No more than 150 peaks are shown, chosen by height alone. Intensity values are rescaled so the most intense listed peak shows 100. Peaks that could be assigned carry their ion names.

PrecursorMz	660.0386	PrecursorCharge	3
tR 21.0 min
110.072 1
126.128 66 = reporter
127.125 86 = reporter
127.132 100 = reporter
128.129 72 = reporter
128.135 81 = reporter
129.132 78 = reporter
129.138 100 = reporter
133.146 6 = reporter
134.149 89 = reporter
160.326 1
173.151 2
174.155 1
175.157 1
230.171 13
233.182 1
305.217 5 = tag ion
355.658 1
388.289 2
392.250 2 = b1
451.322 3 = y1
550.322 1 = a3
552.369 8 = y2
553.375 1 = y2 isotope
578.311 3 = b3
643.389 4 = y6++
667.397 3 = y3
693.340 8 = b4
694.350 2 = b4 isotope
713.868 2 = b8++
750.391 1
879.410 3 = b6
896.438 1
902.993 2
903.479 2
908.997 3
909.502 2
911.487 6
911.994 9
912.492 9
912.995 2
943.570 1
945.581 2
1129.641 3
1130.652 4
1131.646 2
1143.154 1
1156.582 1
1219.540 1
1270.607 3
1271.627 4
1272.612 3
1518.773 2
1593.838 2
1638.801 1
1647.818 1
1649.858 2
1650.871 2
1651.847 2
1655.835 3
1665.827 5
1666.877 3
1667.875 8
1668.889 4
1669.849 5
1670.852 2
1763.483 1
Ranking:
1. (+304.21)-SGEDGEK(+304.21)DTK(+304.21): 0.99
PTMs: a TMTpro tag on the N-terminus, a TMTpro tag on K7 and a TMTpro tag on K10; Matched intensity: 85%; Bonds covered: 7 of 9; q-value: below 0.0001; Observed mass: 1977.094 Da; Stretches of unproven order: G2-E3, G5-E6

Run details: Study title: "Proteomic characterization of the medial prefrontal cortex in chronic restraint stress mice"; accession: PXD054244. Source species: Mus musculus. Conditions of this sample: material: medial prefrontal cortex. Peptides were generated by digestion with trypsin. Acquired on Orbitrap Fusion Lumos.